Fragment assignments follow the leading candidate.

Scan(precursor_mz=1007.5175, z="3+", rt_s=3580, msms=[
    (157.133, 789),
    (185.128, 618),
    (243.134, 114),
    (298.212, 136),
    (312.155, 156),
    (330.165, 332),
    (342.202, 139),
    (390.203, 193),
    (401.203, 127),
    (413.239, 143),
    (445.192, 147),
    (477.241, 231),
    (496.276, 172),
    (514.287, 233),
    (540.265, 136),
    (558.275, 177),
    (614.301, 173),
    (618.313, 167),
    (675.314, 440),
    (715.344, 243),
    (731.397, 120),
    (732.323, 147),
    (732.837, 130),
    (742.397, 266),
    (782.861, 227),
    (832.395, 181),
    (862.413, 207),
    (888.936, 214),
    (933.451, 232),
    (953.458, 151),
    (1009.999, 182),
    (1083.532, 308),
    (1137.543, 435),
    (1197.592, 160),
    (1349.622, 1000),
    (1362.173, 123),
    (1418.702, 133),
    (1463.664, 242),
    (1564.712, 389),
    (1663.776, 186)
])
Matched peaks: 477.241 [y4], 614.301 [y5 +H], 715.344 [y6 +T], 862.413 [y7 +F], 933.451 [y8 +A], 1137.543 [y10 +GF], 1349.622 [y12 +PD], 675.314 [y12(2+)], 1463.664 [y13 +N], 1564.712 [y14 +T], 782.861 [y14(2+)], 1663.776 [y15 +V], 832.395 [y15(2+)], 888.936 [y16(2+) +I], 953.458 [y17(2+) +E], 1009.999 [y18(2+) +L], 1083.532 [y19(2+) +F], 1197.592 [y21(2+) +DI], 1362.173 [y24(2+) +DTL], 1418.702 [y25(2+) +L], 185.128 [b2 +AI], 298.212 [b3 +L], 413.239 [b4 +D], 514.287 [b5 +T], 742.397 [b7 +LD], 496.276 [b5-H2O], 157.133 [a2], 243.134 [internal LE], 312.155 [internal LDT-H2O], 330.165 [internal LDT], 342.202 [internal ILD], 390.203 [internal FLE], 445.192 [internal DTLD]
Match: AILDTLDIFLEIVTNPDGFAFTHSTNR
Conf.: 0.99
Mods: none
Calculated mass: 3019.5291 Da
Precursor error: +0.5 ppm
Intensity explained: 90%
Backbone bonds with an ion: 20 of 26
From protein: Carboxypeptidase A1 (CPA1, P15085)
Position in protein: 208-234
Observed mass: 3019.531 Da
Stretches of unproven order: A1-I2, P16-D17, G18-F19, S24-R27

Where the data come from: Sample species: Homo sapiens. Fragmentation = HCD.